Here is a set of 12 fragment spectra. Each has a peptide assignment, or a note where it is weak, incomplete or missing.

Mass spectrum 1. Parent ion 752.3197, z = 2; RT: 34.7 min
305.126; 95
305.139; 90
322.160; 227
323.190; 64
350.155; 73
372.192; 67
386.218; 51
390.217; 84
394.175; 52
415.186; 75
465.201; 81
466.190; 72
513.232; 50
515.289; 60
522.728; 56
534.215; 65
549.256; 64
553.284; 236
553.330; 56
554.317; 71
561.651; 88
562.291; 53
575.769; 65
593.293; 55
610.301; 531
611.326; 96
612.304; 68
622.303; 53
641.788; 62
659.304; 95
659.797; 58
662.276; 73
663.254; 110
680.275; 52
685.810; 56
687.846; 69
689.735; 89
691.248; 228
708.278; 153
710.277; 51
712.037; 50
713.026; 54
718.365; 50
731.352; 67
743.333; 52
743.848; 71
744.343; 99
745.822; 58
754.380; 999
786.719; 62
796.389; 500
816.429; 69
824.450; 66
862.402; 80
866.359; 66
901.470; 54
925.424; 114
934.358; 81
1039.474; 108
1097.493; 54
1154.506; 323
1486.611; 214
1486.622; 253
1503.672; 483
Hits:
  WYDNEWGYSQR: very high
Assigned peaks: y3 = 390.217 | y4 = 553.284 | y5 = 610.301 | y6 = 796.389 | y7 = 925.424 | y8 = 1039.474 | y9 = 1154.506 | b2 = 350.155 | b5 = 708.278 | b5-NH3 = 691.248 | b7-NH3 = 934.358 | a2 = 322.160 | a5 = 680.275 | prec-H2O^2 = 743.333

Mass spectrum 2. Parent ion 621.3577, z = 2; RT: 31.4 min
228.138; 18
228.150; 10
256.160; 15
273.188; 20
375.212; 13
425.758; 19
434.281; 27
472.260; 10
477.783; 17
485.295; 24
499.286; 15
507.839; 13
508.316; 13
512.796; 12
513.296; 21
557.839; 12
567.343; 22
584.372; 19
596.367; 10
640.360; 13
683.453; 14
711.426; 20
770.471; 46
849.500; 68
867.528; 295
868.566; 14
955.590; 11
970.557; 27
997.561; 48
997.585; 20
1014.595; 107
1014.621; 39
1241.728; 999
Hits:
  (+57.02)-AVFPSVVGRPR: moderate
Assigned peaks: y4 = 485.295 | y5 = 584.372 | y7 = 770.471 | y8 = 867.528 | y9 = 1014.595 | b2 = 228.138 | b3 = 375.212 | b4 = 472.260 | b9 = 970.557 | y5-NH3 = 567.343 | y8-H2O = 849.500 | y8-NH3^2 = 425.758 | y9-NH3 = 997.561 | y9-NH3^2 = 499.286 | b6-H2O = 640.360 | prec = 1241.728

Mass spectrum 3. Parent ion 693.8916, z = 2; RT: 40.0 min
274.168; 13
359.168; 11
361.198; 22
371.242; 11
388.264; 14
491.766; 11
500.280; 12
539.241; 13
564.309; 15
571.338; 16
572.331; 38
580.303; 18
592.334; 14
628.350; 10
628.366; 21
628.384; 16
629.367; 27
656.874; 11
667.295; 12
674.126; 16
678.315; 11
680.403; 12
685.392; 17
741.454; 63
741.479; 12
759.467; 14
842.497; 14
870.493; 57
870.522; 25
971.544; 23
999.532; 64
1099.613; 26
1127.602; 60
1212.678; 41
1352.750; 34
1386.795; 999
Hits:
  (+57.02)-RFPIGLEEQIK: low
Assigned peaks: y3 = 388.264 | b2 = 361.198 | b4 = 571.338 | b5 = 628.350 | b6 = 741.454 | b7 = 870.493 | b8 = 999.532 | b9 = 1127.602 | b9^2 = 564.309 | y4-NH3 = 500.280 | b8-NH3^2 = 491.766 | a7 = 842.497 | prec-NH3^2 = 685.392

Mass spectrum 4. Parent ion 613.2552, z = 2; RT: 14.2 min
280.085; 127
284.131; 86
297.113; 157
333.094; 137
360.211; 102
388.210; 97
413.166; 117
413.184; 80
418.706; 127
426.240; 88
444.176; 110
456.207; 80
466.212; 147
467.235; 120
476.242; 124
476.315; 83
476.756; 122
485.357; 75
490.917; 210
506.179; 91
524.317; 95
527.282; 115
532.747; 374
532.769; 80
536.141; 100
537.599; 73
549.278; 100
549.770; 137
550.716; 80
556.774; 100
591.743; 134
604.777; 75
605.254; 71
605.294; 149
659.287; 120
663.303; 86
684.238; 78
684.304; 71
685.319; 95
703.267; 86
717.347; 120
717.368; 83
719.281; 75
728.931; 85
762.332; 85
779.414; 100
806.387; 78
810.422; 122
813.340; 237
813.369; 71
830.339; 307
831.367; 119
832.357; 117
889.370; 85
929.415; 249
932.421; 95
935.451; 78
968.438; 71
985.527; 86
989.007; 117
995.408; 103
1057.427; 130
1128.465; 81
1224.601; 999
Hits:
  PADEEC(+57.02)KVYD: very high
Assigned peaks: y2 = 297.113 | y5 = 684.304 | y6 = 813.340 | y8 = 1057.427 | y9 = 1128.465 | b3 = 284.131 | b4 = 413.166 | b7 = 830.339 | b8 = 929.415 | b6-H2O = 684.238 | b8-H2O^2 = 456.207

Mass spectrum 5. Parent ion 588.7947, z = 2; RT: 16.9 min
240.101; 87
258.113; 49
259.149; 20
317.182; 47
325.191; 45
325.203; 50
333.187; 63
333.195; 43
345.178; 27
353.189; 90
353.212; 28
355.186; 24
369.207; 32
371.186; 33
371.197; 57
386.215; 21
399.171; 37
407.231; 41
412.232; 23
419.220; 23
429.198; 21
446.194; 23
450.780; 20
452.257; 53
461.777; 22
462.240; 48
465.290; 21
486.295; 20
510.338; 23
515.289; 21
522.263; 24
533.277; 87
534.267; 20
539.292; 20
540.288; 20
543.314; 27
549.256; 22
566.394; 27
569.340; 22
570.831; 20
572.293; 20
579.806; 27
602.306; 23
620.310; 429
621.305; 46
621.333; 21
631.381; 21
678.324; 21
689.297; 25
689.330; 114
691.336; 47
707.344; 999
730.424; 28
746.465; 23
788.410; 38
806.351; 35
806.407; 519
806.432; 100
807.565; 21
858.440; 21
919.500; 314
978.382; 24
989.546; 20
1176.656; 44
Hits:
  EQLVSSAEGTR: very high
Assigned peaks: y3 = 333.195 | y4 = 462.240 | y5 = 533.277 | y6 = 620.310 | y7 = 707.344 | y8 = 806.407 | y9 = 919.500 | b2 = 258.113 | b3 = 371.197 | y7-H2O = 689.330 | y8-H2O = 788.410 | b2-H2O = 240.101 | b3-H2O = 353.189 | b4-H2O = 452.257 | b5-H2O = 539.292 | prec-H2O^2 = 579.806

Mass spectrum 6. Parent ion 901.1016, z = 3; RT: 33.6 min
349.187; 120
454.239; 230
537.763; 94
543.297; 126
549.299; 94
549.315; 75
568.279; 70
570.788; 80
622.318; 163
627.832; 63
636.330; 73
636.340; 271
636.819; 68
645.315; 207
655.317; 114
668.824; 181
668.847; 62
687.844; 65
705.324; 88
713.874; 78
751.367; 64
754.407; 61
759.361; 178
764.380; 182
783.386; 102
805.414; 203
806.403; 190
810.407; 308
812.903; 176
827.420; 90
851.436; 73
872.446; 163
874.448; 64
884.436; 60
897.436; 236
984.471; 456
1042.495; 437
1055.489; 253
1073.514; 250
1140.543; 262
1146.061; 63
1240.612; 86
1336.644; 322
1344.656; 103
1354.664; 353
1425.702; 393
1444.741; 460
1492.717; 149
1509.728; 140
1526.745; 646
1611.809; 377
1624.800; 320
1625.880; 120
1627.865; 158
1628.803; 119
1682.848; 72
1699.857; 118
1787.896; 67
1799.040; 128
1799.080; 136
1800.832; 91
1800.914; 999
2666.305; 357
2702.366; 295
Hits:
  ITAMNNNISNP(+15.99)TTATVGSSSSSSISSR selected as M+1: low
  ITAM(+15.99)NNNISNPTTATVGSSSSSSISSR selected as M+1: very low
Localization is not certain.
Assigned peaks (best match): y3 = 349.187 | y5 = 549.299 | y6 = 636.330 | y8 = 810.407 | y9 = 897.436 | y10 = 984.471 | y12 = 1140.543 | y12^2 = 570.788 | b6 = 645.315 | b7 = 759.361 | b8 = 872.446 | b10 = 1073.514 | b10-H2O = 1055.489

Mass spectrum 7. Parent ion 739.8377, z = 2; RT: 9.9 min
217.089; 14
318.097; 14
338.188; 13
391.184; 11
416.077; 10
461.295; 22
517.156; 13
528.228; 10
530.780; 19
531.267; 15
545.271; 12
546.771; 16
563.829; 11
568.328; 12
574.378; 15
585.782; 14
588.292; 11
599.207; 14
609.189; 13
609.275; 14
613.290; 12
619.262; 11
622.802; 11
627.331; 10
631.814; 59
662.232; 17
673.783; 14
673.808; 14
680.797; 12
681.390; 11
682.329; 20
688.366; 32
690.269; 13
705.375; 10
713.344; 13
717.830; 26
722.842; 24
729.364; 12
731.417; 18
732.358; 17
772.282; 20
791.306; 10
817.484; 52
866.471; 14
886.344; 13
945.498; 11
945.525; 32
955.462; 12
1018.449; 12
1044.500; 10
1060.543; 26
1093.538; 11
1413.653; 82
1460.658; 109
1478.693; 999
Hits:
  DTSDDQQDITRGK: high
Assigned peaks: y4 = 461.295 | y5 = 574.378 | y8 = 945.498 | y9 = 1060.543 | y9^2 = 530.780 | y10^2 = 588.292 | y11^2 = 631.814 | y12^2 = 682.329 | b6 = 662.232 | y11-H2O^2 = 622.802 | y12-NH3^2 = 673.808 | b7-H2O = 772.282 | prec = 1478.693

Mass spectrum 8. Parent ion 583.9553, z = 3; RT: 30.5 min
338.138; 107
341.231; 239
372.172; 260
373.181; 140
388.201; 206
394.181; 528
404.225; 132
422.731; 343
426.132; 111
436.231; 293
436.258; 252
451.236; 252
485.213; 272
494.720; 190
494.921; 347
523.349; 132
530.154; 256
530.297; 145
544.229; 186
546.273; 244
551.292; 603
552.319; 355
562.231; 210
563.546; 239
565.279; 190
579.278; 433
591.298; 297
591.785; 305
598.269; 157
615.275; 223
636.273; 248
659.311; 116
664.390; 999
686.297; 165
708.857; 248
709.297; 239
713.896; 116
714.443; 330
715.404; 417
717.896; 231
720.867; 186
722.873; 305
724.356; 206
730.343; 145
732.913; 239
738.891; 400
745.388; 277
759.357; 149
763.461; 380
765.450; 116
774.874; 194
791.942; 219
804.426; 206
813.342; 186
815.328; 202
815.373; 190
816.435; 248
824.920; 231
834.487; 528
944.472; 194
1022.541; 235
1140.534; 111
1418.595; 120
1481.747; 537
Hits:
  EMDENVPTLGLFTQR: moderate
Assigned peaks: y3 = 404.225 | y4 = 551.292 | y5 = 664.390 | y7 = 834.487 | y13^2 = 745.388 | b7 = 815.328

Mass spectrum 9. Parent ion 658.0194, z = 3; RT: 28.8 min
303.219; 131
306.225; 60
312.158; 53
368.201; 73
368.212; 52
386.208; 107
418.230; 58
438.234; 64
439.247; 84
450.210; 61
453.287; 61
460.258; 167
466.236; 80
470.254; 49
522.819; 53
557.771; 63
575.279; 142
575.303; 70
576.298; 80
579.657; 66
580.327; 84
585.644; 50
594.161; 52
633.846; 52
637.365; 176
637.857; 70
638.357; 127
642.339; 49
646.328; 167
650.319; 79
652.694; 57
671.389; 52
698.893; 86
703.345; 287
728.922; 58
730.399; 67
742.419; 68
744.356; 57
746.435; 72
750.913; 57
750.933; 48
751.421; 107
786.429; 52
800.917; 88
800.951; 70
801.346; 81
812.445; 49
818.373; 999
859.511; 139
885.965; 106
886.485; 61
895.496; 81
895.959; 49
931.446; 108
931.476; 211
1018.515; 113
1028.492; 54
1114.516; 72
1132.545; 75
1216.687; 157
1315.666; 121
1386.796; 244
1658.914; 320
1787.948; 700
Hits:
  ALESANLGGDK(+57.02)LNTIDKR: moderate
Assigned peaks: y2 = 303.219 | y6 = 746.435 | y7 = 859.511 | y8^2 = 522.819 | y9^2 = 580.327 | y10 = 1216.687 | y11^2 = 637.365 | y12 = 1386.796 | y13^2 = 750.913 | y14^2 = 786.429 | y15 = 1658.914 | y16 = 1787.948 | y13-NH3^2 = 742.419 | y16-NH3^2 = 885.965 | int SANL = 386.208

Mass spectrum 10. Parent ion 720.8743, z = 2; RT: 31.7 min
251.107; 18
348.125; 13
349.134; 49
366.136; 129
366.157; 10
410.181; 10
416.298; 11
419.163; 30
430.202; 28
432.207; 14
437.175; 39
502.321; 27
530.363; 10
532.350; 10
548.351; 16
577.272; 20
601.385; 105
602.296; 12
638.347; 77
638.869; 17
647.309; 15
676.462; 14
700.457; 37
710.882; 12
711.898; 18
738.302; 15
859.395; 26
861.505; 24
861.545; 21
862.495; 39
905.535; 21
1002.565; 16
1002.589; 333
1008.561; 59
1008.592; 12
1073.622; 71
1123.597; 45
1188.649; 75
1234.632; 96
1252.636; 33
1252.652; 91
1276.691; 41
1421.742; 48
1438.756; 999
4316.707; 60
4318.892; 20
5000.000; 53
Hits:
  YSDAPGGDKIFLR selected as M+2: very high
Assigned peaks: y5 = 676.462 | y8 = 905.535 | y9 = 1002.589 | y10 = 1073.622 | y11 = 1188.649 | y12^2 = 638.347 | b2 = 251.107 | b3 = 366.136 | b4 = 437.175 | b3-H2O = 348.125 | b4-H2O = 419.163 | prec-H2O^2 = 710.882 | prec = 1438.756

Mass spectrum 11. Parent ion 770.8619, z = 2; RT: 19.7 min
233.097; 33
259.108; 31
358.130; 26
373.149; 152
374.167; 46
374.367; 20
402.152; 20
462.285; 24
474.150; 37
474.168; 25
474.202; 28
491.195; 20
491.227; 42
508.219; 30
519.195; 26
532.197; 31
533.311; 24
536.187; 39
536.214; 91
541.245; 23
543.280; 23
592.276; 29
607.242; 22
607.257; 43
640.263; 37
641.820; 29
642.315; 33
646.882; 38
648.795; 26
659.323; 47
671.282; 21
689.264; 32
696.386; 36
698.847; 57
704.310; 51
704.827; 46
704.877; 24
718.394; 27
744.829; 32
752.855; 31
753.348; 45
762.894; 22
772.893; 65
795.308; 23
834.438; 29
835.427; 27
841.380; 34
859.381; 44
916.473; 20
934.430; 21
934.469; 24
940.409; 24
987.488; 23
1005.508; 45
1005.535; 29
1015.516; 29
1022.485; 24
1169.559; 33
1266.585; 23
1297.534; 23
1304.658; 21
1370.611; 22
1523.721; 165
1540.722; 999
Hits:
  (+57.02)-SNNYATHYAESVK: low
Assigned peaks: y8 = 934.469 | y9 = 1005.508 | b2 = 259.108 | b3 = 373.149 | b4 = 536.214 | b5 = 607.257 | y9-H2O = 987.488 | a4 = 508.219 | prec = 1540.722

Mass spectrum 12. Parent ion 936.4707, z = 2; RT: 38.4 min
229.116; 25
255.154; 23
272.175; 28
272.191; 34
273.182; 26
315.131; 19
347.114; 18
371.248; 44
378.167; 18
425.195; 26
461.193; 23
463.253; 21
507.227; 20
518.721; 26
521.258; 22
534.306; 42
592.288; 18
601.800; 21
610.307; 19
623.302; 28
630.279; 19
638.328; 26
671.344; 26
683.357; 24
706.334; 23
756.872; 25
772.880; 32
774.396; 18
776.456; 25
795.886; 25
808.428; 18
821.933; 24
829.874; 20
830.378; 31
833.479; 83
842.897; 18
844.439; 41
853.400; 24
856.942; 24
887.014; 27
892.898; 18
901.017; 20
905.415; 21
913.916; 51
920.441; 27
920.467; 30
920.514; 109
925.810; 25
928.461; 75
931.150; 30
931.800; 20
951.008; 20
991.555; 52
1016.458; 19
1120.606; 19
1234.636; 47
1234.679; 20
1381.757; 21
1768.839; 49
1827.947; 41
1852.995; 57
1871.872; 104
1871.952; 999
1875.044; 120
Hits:
  IDVYFNEASGGK(+57.02)YVPR: low
Assigned peaks: y2 = 272.175 | y3 = 371.248 | y4 = 534.306 | y6 = 776.456 | y7 = 833.479 | y8 = 920.514 | y9 = 991.555 | y10 = 1120.606 | y11 = 1234.636 | y13^2 = 772.880 | b2 = 229.116 | b5 = 638.328 | prec = 1871.952

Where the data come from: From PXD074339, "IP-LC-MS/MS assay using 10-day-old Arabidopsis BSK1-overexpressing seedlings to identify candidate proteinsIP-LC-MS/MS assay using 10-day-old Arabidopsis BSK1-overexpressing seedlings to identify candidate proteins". Origin (species): Arabidopsis thaliana. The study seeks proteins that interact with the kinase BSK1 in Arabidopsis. Seedling proteins extracted in sucrose/Tris buffer, anti-GFP magnetic bead immunoprecipitation, DTT reduction, iodoacetamide alkylation, trypsin digestion; Easy-nLC 1200 coupled to timsTOF Pro LC-MS/MS. The sample: material: seedlings; time: 10 days; extract: anti-GFP immunoprecipitation. The protease used was trypsin. Instrument: timsTOF Pro; fragmentation: CID.